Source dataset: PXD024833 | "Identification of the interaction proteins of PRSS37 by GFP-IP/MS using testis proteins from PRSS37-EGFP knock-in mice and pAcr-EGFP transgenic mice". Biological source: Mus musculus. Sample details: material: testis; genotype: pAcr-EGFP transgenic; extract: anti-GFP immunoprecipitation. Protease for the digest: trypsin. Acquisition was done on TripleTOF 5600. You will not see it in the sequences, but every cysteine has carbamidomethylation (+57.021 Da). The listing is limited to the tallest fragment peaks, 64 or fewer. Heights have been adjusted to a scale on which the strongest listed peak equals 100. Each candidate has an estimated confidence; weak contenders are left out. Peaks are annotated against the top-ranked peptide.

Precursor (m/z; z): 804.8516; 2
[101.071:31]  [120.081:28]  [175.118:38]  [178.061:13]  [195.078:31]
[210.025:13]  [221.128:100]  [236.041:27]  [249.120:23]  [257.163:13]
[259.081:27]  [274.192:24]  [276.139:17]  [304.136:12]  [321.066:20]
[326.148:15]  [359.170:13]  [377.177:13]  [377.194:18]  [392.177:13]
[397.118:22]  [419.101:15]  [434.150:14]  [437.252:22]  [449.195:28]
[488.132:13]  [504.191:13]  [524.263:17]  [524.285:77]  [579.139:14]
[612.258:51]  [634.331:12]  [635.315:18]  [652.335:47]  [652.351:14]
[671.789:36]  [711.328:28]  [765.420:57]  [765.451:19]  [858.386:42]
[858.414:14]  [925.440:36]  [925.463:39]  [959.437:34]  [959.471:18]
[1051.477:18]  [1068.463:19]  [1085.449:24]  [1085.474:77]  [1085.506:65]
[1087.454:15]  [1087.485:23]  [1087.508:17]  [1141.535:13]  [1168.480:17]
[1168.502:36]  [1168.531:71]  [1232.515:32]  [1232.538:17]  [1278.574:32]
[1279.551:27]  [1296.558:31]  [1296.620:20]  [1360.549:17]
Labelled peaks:
- 175.118: y1 +R
- 274.192: y2 +V
- 437.252: y3 +Y
- 524.285: y4 +S
- 652.335: y5 +Q
- 765.420: y6 +L
- 925.463: y7 +C
- 1085.474: y8 +C
- 1232.515: y9 +M(ox)
- 1360.549: y10 +Q
- 249.120: b2 +TF
- 377.177: b3 +Q
- 257.163: y2-NH3
- 634.331: y5-H2O
- 635.315: y5-NH3
- 1068.463: y8-NH3
- 671.789: y10-H2O++
- 359.170: b3-H2O
- 221.128: a2
- 434.150: int CCL
- 101.071: imm Q
- 120.081: imm F
Possible sequences:
- TFQM(ox)CCLQSYVR	99%
Modified residues: oxidation on M4 | Mass error: -0.5 ppm | Backbone bonds with an ion: 10 of 11 | Protein: Beta-defensin 19 (Defb19, Q8K3I8) | Residues: 50-61 | Species: Mus musculus